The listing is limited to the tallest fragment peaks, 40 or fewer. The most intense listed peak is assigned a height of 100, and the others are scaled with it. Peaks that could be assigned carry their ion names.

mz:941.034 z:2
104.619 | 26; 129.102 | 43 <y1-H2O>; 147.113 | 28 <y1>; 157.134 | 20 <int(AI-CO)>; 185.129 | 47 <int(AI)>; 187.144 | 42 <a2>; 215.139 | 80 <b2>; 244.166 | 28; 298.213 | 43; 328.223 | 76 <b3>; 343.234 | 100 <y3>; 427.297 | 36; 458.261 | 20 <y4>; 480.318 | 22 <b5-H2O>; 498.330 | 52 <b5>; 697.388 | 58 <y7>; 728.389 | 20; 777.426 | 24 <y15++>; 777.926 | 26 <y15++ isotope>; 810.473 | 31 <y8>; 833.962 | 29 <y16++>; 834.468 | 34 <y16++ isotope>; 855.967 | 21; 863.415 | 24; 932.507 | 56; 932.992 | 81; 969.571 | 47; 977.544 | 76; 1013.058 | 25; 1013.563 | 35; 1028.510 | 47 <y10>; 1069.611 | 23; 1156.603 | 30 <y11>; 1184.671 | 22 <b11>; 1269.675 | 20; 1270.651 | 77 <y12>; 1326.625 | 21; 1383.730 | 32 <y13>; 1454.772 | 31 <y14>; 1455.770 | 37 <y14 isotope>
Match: TIIVAINKCDLPAADPVK [0.99]
Mods: none
Elemental formula: C84H145N21O25S
Monoisotopic mass: 1880.0441 Da
Bonds covered: 12 of 17
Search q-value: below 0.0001
Order taken from the database: T1-I2, C9-D10, P12-A14, P16-V17

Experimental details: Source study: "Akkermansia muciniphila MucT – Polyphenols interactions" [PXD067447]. This sample is of Akkermansia muciniphila ATCC BAA-835 origin. Sample details: strain: MucT (ATCC BAA-835); material: cells; medium: basal medium; treatment: vehicle control; time: 12 h. Digest: trypsin. These are HCD spectra acquired on Orbitrap Exploris 480.